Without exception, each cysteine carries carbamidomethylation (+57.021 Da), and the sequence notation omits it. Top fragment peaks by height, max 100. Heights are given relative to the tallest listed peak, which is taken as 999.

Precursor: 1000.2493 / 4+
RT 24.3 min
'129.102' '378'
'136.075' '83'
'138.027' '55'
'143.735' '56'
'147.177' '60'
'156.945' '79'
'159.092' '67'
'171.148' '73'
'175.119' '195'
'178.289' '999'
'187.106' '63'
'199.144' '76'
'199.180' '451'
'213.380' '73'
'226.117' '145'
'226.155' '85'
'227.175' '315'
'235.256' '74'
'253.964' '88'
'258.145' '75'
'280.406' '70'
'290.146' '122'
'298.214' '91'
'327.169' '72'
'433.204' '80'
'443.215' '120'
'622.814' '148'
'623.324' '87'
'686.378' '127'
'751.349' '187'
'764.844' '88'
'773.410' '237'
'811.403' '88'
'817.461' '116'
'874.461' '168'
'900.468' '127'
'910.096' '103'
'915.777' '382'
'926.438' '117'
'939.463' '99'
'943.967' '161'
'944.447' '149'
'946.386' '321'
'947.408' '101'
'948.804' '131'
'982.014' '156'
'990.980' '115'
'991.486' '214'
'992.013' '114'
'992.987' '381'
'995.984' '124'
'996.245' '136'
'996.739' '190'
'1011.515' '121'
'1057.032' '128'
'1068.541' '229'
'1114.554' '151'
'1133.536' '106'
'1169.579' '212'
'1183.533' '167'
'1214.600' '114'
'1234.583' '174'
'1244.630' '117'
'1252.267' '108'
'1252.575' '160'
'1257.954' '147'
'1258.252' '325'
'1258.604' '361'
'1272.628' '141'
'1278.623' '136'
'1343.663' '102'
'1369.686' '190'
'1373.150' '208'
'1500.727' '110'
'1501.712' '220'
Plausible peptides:
1) LLATGGDDCRVNLWSINKPNCIMSLTGHTSPVESVR | high
Mods: only the fixed ones
Formula: C169H277N51O55S3
Error: +1.8 ppm
Intensity explained: 28%
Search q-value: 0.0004
Protein match: Katanin p80 WD40 repeat-containing subunit B1 (Katnb1, Q8BG40)
Location: 35-70
Observed mass: 3996.968 Da
Peak assignments: [(199.180, "a2"), (992.987, "y18^2+"), (227.175, "b2"), (773.410, "y7"), (1068.541, "y10"), (1169.579, "y11"), (175.119, "y1"), (1369.686, "y13"), (874.461, "y8"), (944.447, "y17^2+"), (1257.954, "y34^3+"), (1057.032, "y19^2+"), (686.378, "y6"), (995.984, "precursor-17^4+"), (1011.515, "y9"), (1500.727, "y14"), (298.214, "b3"), (159.092, "imm. W")]

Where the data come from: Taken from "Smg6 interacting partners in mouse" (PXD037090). The sample was prepared from Mus musculus. The study asks how the NMD endonuclease SMG6 acts in male germ cells and whether it links to the chromatoid body and the piRNA pathway. Testis lysates from adult mice were immunoprecipitated with anti-SMG6, anti-SMG7 or rabbit IgG control, and the bound proteins were identified by mass spectrometry. The sample: material: chromatoid body from testis; genotype: control (Smg6 floxed, Ngn3-Cre negative); extract: DDX4 immunoprecipitation (chromatoid body isolation). Digested with trypsin. Acquisition details: instrument LTQ Orbitrap Elite, fragmentation HCD.